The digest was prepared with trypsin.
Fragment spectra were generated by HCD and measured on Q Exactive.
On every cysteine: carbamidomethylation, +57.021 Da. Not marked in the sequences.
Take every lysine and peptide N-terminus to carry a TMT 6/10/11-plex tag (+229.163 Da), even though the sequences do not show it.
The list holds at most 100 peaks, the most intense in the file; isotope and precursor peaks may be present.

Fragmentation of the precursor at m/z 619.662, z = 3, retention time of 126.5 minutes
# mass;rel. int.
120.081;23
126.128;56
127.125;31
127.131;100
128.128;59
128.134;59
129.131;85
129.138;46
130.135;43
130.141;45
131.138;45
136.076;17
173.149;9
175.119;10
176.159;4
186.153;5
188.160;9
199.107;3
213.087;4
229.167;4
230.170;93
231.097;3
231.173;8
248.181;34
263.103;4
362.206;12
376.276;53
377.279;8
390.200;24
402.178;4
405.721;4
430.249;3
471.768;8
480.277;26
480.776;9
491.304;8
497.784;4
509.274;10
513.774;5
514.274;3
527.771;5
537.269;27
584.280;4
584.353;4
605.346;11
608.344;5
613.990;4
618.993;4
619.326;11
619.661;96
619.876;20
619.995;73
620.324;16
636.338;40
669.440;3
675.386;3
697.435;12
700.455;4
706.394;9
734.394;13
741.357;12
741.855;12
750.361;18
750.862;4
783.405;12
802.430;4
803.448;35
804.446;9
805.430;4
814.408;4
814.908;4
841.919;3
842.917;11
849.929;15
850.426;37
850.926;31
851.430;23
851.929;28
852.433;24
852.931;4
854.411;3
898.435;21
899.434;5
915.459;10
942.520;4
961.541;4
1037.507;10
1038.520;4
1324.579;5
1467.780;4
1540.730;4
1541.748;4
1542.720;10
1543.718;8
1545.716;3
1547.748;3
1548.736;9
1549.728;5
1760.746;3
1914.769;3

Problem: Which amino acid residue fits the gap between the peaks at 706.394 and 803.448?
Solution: The observed gap, 97.054, agrees with the residue mass of proline (P), 97.053.

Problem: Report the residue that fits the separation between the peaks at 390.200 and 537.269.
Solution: The step is 147.069; phenylalanine (F) has residue mass 147.068 and matches it.

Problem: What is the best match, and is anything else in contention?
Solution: CFVFDRPTNDK (confidence 99%)

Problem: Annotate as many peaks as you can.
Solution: y1 at 376.276, y2 at 491.304, y3 at 605.346, y4 at 706.394, y5 at 803.448, y6^2 at 480.277, y10 at 1467.780, y10^2 at 734.394, b1 at 390.200, b2 at 537.269, b3 at 636.338, b4 at 783.405, b5 at 898.435, b6^2 at 527.771, b10^2 at 741.357, y6-NH3 at 942.520, y6-NH3^2 at 471.768, b6-NH3 at 1037.507, a1 at 362.206, a2 at 509.274, a3 at 608.344, parent-NH3^3 at 613.990, parent^3 at 619.661, int PT at 199.107, int FD at 263.103, F immonium at 120.081, intact tag at 230.170, tag reporter at 126.128, tag reporter at 127.125, tag reporter at 127.131, tag reporter at 128.128, tag reporter at 128.134, tag reporter at 129.131, tag reporter at 129.138, tag reporter at 130.135, tag reporter at 130.141, tag reporter at 131.138, intact tag isotope at 231.173, y1 isotope at 377.279, y6^2 isotope at 480.776, parent^3 isotope at 619.995, parent^3 2nd isotope at 620.324, b10^2 isotope at 741.855, y5 isotope at 804.446, b5 isotope at 899.434

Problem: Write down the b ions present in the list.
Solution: b1, b2, b3, b4, b5, b6 and b10.

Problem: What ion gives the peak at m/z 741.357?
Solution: m/z 741.357 is b10^2: the first 10 residues (CFVFDRPTND), charge 2+.